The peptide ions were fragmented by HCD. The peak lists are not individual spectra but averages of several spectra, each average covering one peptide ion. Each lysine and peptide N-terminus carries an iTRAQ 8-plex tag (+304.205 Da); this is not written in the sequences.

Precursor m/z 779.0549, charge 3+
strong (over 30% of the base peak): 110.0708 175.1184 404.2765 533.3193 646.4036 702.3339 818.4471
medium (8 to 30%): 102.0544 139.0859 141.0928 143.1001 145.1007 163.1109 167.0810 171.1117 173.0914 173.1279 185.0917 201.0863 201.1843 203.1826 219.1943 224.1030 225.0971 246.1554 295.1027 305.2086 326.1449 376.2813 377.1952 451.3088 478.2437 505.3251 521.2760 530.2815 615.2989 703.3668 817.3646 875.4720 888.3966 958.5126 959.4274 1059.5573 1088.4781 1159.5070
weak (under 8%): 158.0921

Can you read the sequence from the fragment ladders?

The neutral mass calculated from the precursor m/z 779.0549 and charge 3+ is 2334.143 Da.

y series, read from the C-terminus, beginning at water plus a proton (19.018):
y1 175.1184: +156.1006 = R
y2 246.1554: +71.0370 = A
y3 377.1952: +131.0398 = M
y4 478.2437: +101.0485 = T
y5 615.2989: +137.0552 = H
y6 702.3339: +87.0350 = S
y7 817.3646: +115.0307 = D
y8 888.3966: +71.0320 = A
y9 959.4274: +71.0308 = A
y10 1088.4781: +129.0507 = E
y11 1159.5070: +71.0289 = A
Spacing between the final y ion and MH+: 1175.64 = an unread stretch

From a start of one proton (1.007), the b ions read from the N-terminal end:
b1 404.2765: +403.2692 = V with the terminal +304.21
b2 533.3193: +129.0428 = E
b3 646.4036: +113.0843 = L/I
b5 818.4471: +172.0435 = possibly D + G
b6 875.4720: +57.0249 = G

Between the cleavages of b 875.4720 and y 1159.5070, by the precursor mass: 301.18 = an unread stretch

Result: VEL[gap 172.0435]G[gap 301.18]AEAADSHTMAR, incomplete where a mass is shown. I and L are not distinguished.

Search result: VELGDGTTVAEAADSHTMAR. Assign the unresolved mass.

172.0435: GD, 172.048 by calculation
301.18: TTV, 301.164 by calculation
The peptide's calculated mass is 2334.143 Da.

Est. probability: 99%
Annotation: 533.3193: b2; 404.2765: b1; 702.3339: y6; 110.0708: immonium H; 175.1184: y1; 818.4471: b5; 646.4036: b3; 875.4720: b6; 478.2437: y4; 1059.5573: b8-H2O; 959.4274: y9; 201.0863: int. AE; 888.3966: y8; 958.5126: b7-H2O; 1159.5070: y11; 817.3646: y7; 225.0971: int. SH; 305.2086: cleaved tag; 615.2989: y5; 1088.4781: y10; 377.1952: y3; 171.1117: int. LG; 173.0914: int. AE-CO; 505.3251: a2; 326.1449: int. SHT; 376.2813: a1; 102.0544: immonium E; 246.1554: y2; 158.0921: y1-NH3